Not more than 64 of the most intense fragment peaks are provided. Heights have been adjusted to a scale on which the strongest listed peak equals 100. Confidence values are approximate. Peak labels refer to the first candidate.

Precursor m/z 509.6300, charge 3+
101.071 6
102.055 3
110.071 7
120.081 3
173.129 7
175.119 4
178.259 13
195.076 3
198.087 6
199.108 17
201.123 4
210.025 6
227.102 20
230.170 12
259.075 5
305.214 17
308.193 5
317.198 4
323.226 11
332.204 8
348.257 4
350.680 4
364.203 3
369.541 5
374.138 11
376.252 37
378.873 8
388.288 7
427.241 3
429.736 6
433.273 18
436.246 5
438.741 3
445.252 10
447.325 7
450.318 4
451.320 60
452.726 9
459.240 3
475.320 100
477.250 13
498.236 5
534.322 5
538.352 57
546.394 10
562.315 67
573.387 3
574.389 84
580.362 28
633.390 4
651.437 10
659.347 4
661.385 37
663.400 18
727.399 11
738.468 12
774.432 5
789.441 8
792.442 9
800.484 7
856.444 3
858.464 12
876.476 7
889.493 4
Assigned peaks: 451.320 y1, 580.362 y2, 727.399 y3, 364.203 y3++, 856.444 y4, 477.250 y5++, 376.252 b1, 475.320 b2, 574.389 b3, 800.484 b5, 663.400 y3-CH4SO, 332.204 y3-CH4SO++, 792.442 y4-CH4SO, 889.493 y5-CH4SO, 445.252 y5-CH4SO++, 348.257 a1, 447.325 a2, 546.394 a3, 199.108 internal PE-CO, 227.102 internal PE, 374.138 internal PEM[Oxidation], 102.055 imm. E, 305.214 tag ion
Best match: [TMTpro]-AVVPEM[Oxidation]EK[TMTpro]
Confidence in the match: almost certain
PTMs: a TMTpro tag on the N-terminus, oxidation on M6 and a TMTpro tag on K8
Chemical formula: C55[13C]14H117N11[15N]4O20S
Monoisotopic mass: 1525.8671 Da
Precursor error: +0.7 ppm
Share of listed intensity explained: 54%
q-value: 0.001
Source protein: Dehydrogenase/reductase SDR family member 4 (Dhrs4, Q99LB2)
Taxon: Mus musculus

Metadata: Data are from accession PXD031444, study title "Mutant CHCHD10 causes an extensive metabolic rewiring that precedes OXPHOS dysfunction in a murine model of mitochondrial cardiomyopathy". Derived from Mus musculus. Experimental condition: material: heart. Proteolysis was carried out with trypsin. MS instrument: Orbitrap Fusion Lumos | fragmentation: HCD.